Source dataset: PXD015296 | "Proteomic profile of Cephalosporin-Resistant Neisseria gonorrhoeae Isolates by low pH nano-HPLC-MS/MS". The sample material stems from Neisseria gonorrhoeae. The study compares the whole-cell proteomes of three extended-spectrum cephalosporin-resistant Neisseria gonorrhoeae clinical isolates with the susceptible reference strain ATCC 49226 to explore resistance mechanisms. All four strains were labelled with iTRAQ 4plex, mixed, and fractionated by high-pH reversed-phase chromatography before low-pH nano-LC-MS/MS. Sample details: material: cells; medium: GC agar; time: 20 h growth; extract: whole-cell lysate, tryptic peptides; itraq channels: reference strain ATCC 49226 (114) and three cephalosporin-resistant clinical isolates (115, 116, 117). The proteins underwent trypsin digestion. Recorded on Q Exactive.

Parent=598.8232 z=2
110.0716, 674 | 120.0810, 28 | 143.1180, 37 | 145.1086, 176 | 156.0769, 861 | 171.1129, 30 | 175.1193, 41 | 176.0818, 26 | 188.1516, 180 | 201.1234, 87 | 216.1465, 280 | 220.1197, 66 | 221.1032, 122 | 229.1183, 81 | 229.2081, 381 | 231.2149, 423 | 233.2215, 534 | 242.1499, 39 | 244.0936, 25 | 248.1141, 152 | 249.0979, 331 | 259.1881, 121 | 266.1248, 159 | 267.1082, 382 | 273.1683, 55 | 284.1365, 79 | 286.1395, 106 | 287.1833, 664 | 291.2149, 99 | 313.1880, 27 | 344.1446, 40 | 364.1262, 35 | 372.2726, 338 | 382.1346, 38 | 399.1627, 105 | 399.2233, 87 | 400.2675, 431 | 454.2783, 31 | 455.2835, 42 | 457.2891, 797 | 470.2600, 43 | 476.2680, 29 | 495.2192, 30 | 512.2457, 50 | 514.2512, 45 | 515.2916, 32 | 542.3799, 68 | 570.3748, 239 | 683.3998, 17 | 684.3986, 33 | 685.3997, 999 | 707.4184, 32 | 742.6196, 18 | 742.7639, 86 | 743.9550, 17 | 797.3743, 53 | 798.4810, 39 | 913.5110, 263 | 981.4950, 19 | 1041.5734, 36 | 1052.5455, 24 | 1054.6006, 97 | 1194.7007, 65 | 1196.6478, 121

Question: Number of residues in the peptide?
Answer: Number of residues: 10.

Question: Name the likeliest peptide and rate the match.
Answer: [iTRAQ4plex]-AAIGIDIDQH
Reliability: 0.99

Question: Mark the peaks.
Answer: 685.3997 [b6], 156.0769 [y1], 457.2891 [b4], 110.0716 [Imm-H], 287.1833 [b2], 400.2675 [b3], 267.1082 [y2-NH3], 372.2726 [a3], 216.1465 [b1], 913.5110 [b8], 570.3748 [b5], 188.1516 [a1], 145.1086 [tag ion], 266.1248 [y2-H2O], 259.1881 [a2], 286.1395 [internal-GID], 399.1627 [y3], 201.1234 [internal-ID-CO], 399.2233 [internal-IGID], 229.1183 [internal-ID], 284.1365 [y2], 542.3799 [a5], 797.3743 [y7], 512.2457 [y4], 344.1446 [internal-DID], 242.1499 [internal-AIG], 798.4810 [b7], 382.1346 [y3-NH3], 143.1180 [internal-IG-CO], 1041.5734 [b9], 495.2192 [y4-NH3], 171.1129 [internal-IG], 244.0936 [internal-DQ], 981.4950 [y9]

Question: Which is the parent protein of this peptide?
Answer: PilM (E8M63_04930, A0AAX2TQT1), residues 28 to 37; the same sequence is also encoded elsewhere (other genes: 1).

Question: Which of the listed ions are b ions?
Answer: b1, b2, b3, b4, b5, b6, b7, b8 and b9.

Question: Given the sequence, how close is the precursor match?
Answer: Taking 598.8232 as the calculated m/z, the error equals 0.0 ppm.

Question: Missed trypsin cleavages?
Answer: No site was missed.